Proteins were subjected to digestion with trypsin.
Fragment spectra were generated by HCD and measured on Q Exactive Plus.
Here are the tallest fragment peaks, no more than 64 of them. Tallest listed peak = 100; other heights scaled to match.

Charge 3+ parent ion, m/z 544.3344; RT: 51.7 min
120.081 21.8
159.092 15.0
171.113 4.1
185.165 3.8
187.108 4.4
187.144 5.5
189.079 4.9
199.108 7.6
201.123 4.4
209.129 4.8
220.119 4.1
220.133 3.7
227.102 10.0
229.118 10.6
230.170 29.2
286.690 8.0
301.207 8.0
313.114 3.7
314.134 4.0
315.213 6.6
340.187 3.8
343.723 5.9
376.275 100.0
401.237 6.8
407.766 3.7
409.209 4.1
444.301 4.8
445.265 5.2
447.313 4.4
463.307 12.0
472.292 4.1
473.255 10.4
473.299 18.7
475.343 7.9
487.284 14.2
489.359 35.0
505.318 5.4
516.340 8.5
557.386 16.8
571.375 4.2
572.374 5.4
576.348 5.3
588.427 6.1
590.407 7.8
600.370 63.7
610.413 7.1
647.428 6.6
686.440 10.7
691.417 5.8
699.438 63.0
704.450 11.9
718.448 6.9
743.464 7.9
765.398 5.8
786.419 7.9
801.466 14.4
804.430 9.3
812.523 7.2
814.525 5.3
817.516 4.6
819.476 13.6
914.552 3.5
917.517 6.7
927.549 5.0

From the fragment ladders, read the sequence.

The precursor at m/z 544.3344 with charge 3+ has a neutral mass of 1629.981 Da.

Take water plus a proton (19.018) as the start and read the y series from the C-terminus:
y1 376.275: +357.257 = K(+229.16)
y2 489.359: +113.084 = L/I
y3 590.407: +101.048 = T
y4 647.428: +57.021 = G
y5 704.450: +57.022 = G
y6 819.476: +115.026 = D
Step from the last y ion to MH+: 811.51 = a gap, not read here

b ions: N-terminus first, starting mass one proton (1.007):
b1 301.207: +300.200 = A with the terminal +229.16
b2 487.284: +186.077 = W
b3 600.370: +113.086 = L/I
b4 699.438: +99.068 = V
b5 812.523: +113.085 = L/I
b6 927.549: +115.026 = D

Matched peptide: [+229.1629]-AWLVIDGGTLK[+229.1629]. Calculated mass: 1629.986 Da. These steps cannot tell L from I.

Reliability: secure, 99%
Fragment ions: y1 = 376.275 | y2 = 489.359 | y3 = 590.407 | y4 = 647.428 | y5 = 704.450 | y6 = 819.476 | b1 = 301.207 | b2 = 487.284 | b3 = 600.370 | b4 = 699.438 | b5 = 812.523 | b6 = 927.549 | y4-H2O++ = 315.213 | y5-H2O = 686.440 | y5-H2O++ = 343.723 | y6-H2O = 801.466 | y6-H2O++ = 401.237 | y7-H2O = 914.552 | a3 = 572.374 | internal ID-CO = 201.123 | internal ID = 229.118 | imm(W) = 159.092 | intact tag = 230.170